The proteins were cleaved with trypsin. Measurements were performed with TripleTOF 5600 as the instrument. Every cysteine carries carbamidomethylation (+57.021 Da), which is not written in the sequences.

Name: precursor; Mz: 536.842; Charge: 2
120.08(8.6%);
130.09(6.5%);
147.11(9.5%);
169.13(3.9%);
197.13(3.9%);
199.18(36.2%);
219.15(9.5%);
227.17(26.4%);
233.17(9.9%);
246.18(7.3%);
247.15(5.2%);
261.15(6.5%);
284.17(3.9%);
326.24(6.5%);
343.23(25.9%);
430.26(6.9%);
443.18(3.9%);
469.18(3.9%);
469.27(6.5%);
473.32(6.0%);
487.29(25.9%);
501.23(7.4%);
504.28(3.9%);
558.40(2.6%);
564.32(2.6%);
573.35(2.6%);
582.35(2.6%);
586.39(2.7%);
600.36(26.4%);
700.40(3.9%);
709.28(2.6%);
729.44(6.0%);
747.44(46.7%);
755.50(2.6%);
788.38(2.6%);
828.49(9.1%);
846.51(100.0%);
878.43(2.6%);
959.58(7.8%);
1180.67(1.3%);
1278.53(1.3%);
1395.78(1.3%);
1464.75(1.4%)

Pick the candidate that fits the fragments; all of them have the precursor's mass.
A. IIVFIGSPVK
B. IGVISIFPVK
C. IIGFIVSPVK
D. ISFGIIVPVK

Answer: A (IIVFIGSPVK). Per candidate, the matched b and y ions number 13 for A, 4 for B, 7 for C and 4 for D.

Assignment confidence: near certain
Annotation: y8 at 846.51; y7 at 747.44; a2 at 199.18; b2 at 227.17; y6 at 600.36; y3 at 343.23; y5 at 487.29; y1 at 147.11; y8-H2O at 828.49; imm. F at 120.08; y9 at 959.58; y2 at 246.18; y4 at 430.26; b3 at 326.24; y5-H2O at 469.27; b4 at 473.32; y7-H2O at 729.44; int. PV-CO at 169.13; int. PV at 197.13; b5 at 586.39; a5 at 558.40